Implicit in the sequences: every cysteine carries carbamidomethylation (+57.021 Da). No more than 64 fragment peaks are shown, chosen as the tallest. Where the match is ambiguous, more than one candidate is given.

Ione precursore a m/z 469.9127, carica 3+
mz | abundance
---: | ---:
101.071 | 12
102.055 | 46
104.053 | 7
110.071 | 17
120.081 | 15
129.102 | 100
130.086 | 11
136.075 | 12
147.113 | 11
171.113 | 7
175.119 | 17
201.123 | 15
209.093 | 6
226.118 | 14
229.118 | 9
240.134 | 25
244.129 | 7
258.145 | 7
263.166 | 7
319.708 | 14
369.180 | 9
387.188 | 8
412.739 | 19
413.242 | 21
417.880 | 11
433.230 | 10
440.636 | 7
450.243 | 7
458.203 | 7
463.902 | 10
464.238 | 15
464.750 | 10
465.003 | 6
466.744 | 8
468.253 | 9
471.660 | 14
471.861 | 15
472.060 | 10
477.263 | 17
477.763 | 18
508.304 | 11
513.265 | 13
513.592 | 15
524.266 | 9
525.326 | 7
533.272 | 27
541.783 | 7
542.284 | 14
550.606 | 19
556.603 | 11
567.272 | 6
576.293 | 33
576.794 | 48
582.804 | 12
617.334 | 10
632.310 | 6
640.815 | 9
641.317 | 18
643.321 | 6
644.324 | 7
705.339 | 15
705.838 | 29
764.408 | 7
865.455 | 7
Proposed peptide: DKVAETFDQAKR
Assignment confidence: 0.99
Runners-up: -
Mods: none; Monoisotopic mass: 1406.7154 Da; Mass error: +0.6 ppm; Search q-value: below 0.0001
Ion assignments: 101.071 imm(Q); 102.055 imm(E); 120.081 imm(F); 175.119 y1; 226.118 b2-18; 244.129 b2; 433.230 y7(2+); 463.902 p-18(3+); 464.238 p-17(3+); 524.266 y9-18(2+); 533.272 y9(2+); 582.804 y10(2+); 617.334 y5; 644.324 b6; 764.408 y6; 865.455 y7

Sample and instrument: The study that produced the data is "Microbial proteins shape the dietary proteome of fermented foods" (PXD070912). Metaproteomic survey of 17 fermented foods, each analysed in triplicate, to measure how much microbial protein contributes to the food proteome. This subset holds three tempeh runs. Experimental condition: material: tempeh; extract: SDS lysate, S-Trap tryptic peptides. For digestion, trypsin was used. Spectra were acquired by HCD fragmentation; the instrument was Orbitrap Exploris 480.